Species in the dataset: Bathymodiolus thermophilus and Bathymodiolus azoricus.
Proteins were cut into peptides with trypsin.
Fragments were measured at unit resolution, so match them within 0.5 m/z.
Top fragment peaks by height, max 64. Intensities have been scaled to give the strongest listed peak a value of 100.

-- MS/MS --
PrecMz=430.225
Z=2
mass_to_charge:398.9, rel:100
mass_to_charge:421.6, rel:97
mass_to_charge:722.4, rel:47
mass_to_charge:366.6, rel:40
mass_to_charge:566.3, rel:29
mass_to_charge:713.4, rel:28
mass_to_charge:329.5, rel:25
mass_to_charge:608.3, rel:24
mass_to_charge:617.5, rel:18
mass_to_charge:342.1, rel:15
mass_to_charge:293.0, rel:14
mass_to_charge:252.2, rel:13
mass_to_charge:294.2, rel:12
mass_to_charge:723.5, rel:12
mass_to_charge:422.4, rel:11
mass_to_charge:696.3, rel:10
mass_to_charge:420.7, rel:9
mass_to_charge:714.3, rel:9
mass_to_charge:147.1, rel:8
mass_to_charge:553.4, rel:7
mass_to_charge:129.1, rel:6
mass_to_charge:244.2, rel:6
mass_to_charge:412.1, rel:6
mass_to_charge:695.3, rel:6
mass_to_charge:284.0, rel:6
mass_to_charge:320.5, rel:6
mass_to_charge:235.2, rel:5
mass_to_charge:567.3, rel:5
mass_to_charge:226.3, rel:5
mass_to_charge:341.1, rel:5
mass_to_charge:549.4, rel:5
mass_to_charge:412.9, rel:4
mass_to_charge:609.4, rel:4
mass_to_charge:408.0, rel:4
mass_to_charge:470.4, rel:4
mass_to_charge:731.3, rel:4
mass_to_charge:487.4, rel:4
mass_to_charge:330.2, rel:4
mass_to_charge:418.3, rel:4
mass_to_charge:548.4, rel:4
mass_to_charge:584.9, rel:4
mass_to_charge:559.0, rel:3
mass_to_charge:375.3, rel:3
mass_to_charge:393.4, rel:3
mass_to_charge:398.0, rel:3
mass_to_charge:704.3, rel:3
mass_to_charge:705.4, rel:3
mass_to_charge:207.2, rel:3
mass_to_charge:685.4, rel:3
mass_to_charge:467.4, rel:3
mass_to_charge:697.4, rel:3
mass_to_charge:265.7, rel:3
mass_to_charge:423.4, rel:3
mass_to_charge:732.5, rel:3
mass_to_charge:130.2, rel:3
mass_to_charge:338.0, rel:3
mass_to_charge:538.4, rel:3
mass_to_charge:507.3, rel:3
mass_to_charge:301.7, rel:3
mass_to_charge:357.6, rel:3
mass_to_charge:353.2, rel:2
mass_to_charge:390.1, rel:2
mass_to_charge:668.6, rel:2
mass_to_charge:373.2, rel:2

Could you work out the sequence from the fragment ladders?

The precursor's neutral mass is 858.435 Da, given m/z 430.225 and charge 2+.

Reading the y ions from the C-terminus, with water plus a proton (19.018) as the start:
y1 147.1: +128.1 = K/Q
y2 294.2: +147.1 = F
y3 393.4: +99.2 = V
y4 507.3: +113.9 = N
y5 608.3: +101.0 = T
y6 722.4: +114.1 = N
From the last y ion to the whole peptide (MH+): 137.0 = H

Beginning at a proton (1.007), read the b ions from the N-terminus:
b2 252.2: +251.2 = a gap consistent with H + N
b3 353.2: +101.0 = T
b5 566.3: +213.1 = a gap consistent with G + R, or N + V
b6 713.4: +147.1 = F
What remains between the final b ion and the whole peptide (MH+, less water)? 128.0 = K/Q

Result: HNTNVFK, 858.435 Da (calculated). The masses do not tell K from Q, so that choice is not read from the ladders.

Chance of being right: 0.99
Annotated peaks:
y_1: 147.1
y_2: 294.2
y_3: 393.4
y_4: 507.3
y_5: 608.3
y_6: 722.4
b_2: 252.2
b_3: 353.2
b_5: 566.3
b_6: 713.4
y_1-H2O: 129.1
y_6-H2O: 704.3
b_6-H2O: 695.3
b_6-NH3: 696.3
a_6: 685.4
parent-H2O²⁺: 421.6
b_5 iso1: 567.3
y_5 iso1: 609.4
b_6-NH3 iso1: 697.4
b_6 iso1: 714.3
y_6 iso1: 723.5